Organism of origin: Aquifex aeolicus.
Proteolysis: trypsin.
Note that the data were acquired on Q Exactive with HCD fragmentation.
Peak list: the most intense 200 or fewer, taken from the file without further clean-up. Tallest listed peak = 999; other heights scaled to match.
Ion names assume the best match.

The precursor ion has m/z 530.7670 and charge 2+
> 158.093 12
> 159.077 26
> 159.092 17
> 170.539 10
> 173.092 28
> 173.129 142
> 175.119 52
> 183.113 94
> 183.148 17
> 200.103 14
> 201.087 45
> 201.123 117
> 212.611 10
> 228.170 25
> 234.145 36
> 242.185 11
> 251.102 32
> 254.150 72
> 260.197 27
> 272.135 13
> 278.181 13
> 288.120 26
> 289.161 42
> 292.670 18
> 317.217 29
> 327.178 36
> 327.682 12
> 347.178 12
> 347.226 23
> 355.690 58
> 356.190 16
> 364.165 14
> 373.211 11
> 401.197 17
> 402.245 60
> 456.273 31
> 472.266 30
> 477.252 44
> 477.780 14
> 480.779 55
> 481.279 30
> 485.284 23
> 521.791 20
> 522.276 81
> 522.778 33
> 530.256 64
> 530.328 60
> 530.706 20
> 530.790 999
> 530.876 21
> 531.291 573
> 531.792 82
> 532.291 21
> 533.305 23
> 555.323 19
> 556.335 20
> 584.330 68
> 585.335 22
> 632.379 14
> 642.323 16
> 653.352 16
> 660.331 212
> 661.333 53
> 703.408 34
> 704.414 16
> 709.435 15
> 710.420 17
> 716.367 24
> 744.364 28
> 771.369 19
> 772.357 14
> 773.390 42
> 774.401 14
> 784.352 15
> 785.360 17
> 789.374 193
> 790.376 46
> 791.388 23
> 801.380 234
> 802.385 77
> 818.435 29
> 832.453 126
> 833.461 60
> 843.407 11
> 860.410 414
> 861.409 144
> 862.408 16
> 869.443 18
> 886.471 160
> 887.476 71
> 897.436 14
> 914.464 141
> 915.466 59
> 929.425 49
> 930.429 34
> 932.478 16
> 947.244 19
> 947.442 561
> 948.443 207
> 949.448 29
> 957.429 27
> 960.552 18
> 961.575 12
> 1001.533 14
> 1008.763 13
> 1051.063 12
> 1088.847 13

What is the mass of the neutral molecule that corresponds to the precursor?
First m/z − 1.00728, then × 2: 1059.519 Da.

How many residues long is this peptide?
Peptide length = 9 residues.

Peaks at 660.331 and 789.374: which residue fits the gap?
Gap: 129.043 | Match: glutamate (E) | Residue mass: 129.043

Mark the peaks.
y1 +R (175.119) | y2 +N (289.161) | y3 +L (402.245) | y5 +EE (660.331) | y6 +E (789.374) | y7 +A (860.410) | y8 +S (947.442) | b2 +IS (201.123) | y1-NH3 (158.093) | y2-NH3 (272.135) | y5-H2O (642.323) | y6-H2O (771.369) | y8-H2O (929.425) | b2-H2O (183.113) | b3-H2O (254.150) | a2 (173.129) | internal SA (159.077) | internal AE-CO (173.092) | internal AE (201.087) | internal SAE (288.120) | y5+i (661.333) | y6+i (790.376) | y7+i (861.409) | y7+2i (862.408) | y8-H2O+i (930.429) | y8+i (948.443) | y8+2i (949.448)

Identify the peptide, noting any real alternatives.
ISAEEELNR
Reliability: 99%
Likely co-fragmented peptide: RLWQC[+57.0215]GIK (2+), giving y2 (260.197) | y3 (317.217) | b3 (456.273) | y4 (477.252) | b4 (584.330) | b5 (744.364) | y6 (791.388) | b6 (801.380) | b7 (914.464)